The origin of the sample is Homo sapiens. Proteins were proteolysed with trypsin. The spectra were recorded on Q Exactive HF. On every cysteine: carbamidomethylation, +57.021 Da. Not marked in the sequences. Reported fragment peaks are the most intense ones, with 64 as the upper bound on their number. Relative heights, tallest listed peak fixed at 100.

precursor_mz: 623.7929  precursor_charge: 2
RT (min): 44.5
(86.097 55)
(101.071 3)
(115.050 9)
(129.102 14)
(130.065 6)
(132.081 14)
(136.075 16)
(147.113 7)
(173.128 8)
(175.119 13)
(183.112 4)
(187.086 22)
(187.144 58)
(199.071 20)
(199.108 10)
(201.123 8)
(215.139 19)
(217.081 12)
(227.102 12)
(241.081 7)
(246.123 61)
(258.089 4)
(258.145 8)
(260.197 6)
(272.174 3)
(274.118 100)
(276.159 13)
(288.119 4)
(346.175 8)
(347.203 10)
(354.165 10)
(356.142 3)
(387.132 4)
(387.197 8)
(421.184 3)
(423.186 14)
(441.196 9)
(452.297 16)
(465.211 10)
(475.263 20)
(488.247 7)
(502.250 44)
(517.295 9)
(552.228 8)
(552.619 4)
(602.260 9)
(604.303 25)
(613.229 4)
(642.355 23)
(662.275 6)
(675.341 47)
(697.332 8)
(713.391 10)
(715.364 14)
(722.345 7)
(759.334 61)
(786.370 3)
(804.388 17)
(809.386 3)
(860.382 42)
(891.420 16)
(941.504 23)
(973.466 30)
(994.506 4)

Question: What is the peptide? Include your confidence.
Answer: SWITPCPEEK, probability 99%

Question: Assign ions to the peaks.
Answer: b2 274.12; a2 246.12; y6 759.33; internal IT-CO 187.14; immonium L/I 86.10; y4 502.25; y7 860.38; y8 973.47; internal IT 215.14; y1-H2O 129.10; y2 276.16; internal PE 227.10; internal TP 199.11; y2-H2O 258.15; b3 387.20; b4 488.25; y1 147.11; y5 662.28; internal PC 258.09; internal PCPEE 613.23; internal CPE 387.13; internal PEE 356.14